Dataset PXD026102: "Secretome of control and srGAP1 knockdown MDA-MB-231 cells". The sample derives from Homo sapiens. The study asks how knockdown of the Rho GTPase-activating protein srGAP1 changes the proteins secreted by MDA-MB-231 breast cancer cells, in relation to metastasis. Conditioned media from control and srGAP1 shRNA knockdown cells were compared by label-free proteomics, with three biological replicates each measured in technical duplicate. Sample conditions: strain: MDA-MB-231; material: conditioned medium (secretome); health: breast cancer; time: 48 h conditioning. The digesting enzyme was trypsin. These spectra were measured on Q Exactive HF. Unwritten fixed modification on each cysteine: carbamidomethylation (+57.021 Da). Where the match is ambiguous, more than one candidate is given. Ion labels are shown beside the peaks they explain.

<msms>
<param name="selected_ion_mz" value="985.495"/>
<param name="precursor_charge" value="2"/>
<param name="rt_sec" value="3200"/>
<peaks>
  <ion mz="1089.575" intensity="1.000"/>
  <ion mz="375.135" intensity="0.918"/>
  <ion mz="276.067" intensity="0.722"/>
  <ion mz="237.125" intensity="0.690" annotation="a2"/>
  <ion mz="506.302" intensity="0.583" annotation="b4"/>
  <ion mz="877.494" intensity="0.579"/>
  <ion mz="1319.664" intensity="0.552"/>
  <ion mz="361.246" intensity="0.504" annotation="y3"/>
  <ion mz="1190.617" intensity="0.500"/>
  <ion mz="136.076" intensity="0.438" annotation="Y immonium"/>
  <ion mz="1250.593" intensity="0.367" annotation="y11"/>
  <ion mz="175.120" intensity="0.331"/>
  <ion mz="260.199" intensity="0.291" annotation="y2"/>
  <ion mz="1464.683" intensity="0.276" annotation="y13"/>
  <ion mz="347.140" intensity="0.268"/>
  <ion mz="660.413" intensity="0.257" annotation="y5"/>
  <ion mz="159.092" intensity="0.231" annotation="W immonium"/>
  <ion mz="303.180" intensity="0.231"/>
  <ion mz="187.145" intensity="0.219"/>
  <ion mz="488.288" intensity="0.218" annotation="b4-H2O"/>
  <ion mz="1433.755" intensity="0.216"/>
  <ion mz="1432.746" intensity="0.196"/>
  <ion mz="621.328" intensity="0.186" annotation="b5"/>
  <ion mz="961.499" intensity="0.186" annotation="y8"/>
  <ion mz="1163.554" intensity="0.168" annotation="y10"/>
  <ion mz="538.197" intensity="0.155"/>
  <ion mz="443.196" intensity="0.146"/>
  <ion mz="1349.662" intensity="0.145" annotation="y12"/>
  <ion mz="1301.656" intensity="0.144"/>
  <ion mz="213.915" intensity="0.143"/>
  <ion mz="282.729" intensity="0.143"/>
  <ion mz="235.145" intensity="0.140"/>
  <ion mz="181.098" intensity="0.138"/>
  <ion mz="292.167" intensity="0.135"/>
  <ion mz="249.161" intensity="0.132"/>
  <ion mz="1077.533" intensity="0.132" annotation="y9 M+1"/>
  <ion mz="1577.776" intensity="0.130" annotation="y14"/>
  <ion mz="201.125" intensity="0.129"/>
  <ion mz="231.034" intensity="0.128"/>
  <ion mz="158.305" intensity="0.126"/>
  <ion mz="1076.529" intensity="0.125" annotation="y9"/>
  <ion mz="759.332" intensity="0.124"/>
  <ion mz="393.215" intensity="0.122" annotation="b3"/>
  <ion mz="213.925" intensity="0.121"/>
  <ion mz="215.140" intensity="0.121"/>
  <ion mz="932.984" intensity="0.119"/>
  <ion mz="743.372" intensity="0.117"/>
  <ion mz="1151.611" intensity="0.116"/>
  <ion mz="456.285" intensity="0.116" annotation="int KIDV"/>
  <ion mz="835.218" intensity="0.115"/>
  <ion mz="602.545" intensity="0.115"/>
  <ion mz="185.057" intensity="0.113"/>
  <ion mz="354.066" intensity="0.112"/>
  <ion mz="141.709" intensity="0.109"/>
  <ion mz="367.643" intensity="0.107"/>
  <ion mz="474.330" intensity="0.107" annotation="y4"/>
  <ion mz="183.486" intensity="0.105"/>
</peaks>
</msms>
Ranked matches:
1) TYKIDVSSN[Deamidated]GEDWITIK (0.98)
Elemental formula: C88H136N20O31
Theoretical neutral mass: 1968.9680 Da
Cleavages seen: 11 of 16
Neutral mass: 1968.975 Da
Residues the ladder does not order: T1-K3, G10-D12, I16-K17